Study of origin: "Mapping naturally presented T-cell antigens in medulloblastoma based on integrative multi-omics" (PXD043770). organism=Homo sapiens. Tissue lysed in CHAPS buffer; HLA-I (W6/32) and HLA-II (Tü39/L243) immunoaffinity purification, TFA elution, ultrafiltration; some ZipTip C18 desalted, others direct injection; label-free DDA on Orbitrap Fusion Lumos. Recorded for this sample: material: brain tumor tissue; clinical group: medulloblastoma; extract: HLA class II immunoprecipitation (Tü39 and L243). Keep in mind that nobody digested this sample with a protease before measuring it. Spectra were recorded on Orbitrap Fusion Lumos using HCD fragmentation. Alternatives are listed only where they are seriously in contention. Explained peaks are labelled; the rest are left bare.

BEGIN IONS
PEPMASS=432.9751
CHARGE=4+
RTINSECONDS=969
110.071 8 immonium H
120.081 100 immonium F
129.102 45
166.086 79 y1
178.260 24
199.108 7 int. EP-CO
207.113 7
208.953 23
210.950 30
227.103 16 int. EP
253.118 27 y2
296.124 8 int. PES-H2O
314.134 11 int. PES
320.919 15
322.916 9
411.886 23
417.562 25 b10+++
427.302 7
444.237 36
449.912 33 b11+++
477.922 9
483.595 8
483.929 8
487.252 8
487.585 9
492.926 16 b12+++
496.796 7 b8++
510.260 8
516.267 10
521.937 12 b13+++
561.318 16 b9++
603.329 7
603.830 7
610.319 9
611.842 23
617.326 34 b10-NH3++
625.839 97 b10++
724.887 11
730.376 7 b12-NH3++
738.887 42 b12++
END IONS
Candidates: {"KASRKRQHEEPESF": "strong"}
Modifications: none; Calculated mass: 1727.8703 Da; Precursor mass error: +0.6 ppm; Matched intensity: 62%; Neutral mass: 1727.871 Da; Order not shown by the fragments: K1-H8